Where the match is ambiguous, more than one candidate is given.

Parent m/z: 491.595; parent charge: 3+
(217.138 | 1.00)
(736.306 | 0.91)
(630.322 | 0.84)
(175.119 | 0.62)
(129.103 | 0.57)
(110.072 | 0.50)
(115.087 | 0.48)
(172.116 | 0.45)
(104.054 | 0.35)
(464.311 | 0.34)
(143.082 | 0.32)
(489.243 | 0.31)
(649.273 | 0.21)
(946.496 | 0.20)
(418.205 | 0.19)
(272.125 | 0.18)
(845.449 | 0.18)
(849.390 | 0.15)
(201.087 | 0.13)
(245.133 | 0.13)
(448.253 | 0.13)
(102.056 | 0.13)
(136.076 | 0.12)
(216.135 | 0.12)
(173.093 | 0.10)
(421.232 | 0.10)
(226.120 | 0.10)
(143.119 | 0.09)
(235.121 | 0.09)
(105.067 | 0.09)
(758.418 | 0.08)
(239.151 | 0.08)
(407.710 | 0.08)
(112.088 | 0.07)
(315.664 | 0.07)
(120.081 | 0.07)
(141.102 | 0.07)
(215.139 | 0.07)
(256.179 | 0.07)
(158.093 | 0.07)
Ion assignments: 102.056 -> Imm-E, 112.088 -> Imm-R-NH3, 115.087 -> a2, 143.082 -> b2, 158.093 -> y1-NH3, 175.119 -> y1, 272.125 -> b3, 315.664 -> y6^2+, 630.322 -> y6, 758.418 -> y7, 845.449 -> y8, 946.496 -> y9
Leading candidate: AAEAALTSKPAASER, very high, 99%
Modifications: none; Chemical formula: C61H105N19O23; Matched intensity: 33%; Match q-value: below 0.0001; From protein: non-specific serine/threonine protein kinase (vel, Q7RYQ4); Residues: 504-518; Organism: Neurospora crassa; Precursor neutral mass: 1471.763 Da; Order not shown by the fragments: A4-L6, P10-E14

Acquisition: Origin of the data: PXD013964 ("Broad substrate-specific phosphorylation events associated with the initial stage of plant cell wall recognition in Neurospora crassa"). Material from Neurospora crassa was analysed. The proteins were cleaved with trypsin. The spectra were recorded on Q Exactive.